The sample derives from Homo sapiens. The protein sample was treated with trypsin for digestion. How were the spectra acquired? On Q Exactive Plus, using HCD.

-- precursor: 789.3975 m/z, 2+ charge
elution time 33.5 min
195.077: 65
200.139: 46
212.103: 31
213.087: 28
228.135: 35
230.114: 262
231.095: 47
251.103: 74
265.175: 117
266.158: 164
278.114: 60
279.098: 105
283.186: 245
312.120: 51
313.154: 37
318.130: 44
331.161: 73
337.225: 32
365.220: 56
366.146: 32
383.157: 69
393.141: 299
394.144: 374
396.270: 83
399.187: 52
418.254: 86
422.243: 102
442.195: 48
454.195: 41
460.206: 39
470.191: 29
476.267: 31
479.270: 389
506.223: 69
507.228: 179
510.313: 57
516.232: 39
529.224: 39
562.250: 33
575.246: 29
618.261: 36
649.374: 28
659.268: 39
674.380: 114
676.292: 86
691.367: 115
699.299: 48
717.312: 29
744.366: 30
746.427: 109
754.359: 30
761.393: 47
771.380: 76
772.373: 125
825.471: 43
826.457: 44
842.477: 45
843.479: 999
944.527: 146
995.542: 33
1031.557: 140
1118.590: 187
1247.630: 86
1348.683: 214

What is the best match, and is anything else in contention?
TQTESSTPPGIPGGSR[+6.0201]
Certainty: 0.99

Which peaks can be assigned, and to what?
* 479.270 = y5
* 649.374 = y7
* 746.427 = y8
* 843.479 = y9
* 422.243 = y9^2
* 944.527 = y10
* 1031.557 = y11
* 1118.590 = y12
* 1247.630 = y13
* 1348.683 = y14
* 230.114 = b2
* 331.161 = b3
* 460.206 = b4
* 825.471 = y9-H2O
* 826.457 = y9-NH3
* 212.103 = b2-H2O
* 213.087 = b2-NH3
* 313.154 = b3-H2O
* 442.195 = b4-H2O
* 529.224 = b5-H2O
* 717.312 = b7-H2O
* 318.130 = internal TES
* 365.220 = internal PPGI